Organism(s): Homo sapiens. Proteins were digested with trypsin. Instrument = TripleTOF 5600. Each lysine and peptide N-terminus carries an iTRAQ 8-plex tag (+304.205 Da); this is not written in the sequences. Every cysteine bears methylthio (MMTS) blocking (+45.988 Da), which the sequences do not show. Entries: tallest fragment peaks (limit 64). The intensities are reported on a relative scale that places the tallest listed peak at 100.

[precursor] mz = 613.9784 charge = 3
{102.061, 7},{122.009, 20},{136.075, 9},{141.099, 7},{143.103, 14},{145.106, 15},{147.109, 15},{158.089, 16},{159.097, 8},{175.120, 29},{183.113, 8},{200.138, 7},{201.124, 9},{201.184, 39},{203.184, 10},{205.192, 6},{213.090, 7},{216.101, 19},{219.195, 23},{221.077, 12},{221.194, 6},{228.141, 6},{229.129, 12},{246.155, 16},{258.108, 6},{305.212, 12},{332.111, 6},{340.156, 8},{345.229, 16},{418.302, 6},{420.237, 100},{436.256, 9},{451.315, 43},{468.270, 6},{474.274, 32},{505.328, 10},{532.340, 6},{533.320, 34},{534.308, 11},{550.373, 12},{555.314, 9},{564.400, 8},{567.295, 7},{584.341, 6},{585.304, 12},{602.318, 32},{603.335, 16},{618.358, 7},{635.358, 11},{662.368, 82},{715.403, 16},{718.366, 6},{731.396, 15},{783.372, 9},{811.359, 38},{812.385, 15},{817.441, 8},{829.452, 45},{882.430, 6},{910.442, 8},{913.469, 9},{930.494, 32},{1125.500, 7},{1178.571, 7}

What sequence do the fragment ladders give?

For the precursor at m/z 613.9784 in charge state 3+, the neutral mass is 1838.913 Da.

y ladder from the C-terminus, baseline water + proton = 19.018:
y1 175.120: +156.102 = R
y2 246.155: +71.035 = A
y3 345.229: +99.074 = V
y4 474.274: +129.045 = E
y5 602.318: +128.044 = Q
y6 715.403: +113.085 = L/I
y7 829.452: +114.049 = N
y8 930.494: +101.042 = T
y10 1178.571: +248.077 = possibly C(+45.99) + V, or M(+15.99) + T
Spacing between the final y ion and MH+: 661.35 = an unresolved gap

Beginning at a proton (1.007), read the b ions from the N-terminus:
b1 420.237: +419.230 = D with the terminal +304.21
b2 533.320: +113.083 = L/I
b3 662.368: +129.048 = E
b4 811.359: +148.991 = C(+45.99)
b5 910.442: +99.083 = V

Peptide: DLECVTNLQEVAR | calculated mass: 1838.917 Da. The mass differences alone cannot distinguish L from I.

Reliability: confident
Peak labels: 158.089: y1-NH3 | 175.120: y1 | 183.113: int VT-H2O | 201.124: int VT | 229.129: y2-NH3 | 246.155: y2 | 258.108: int QE | 305.212: cleaved tag | 345.229: y3 | 420.237: b1 | 474.274: y4 | 505.328: a2 | 533.320: b2 | 585.304: y5-NH3 | 602.318: y5 | 662.368: b3 | 715.403: y6 | 811.359: b4 | 829.452: y7 | 882.430: a5 | 910.442: b5 | 913.469: y8-NH3 | 930.494: y8 | 1125.500: b7 | 1178.571: y10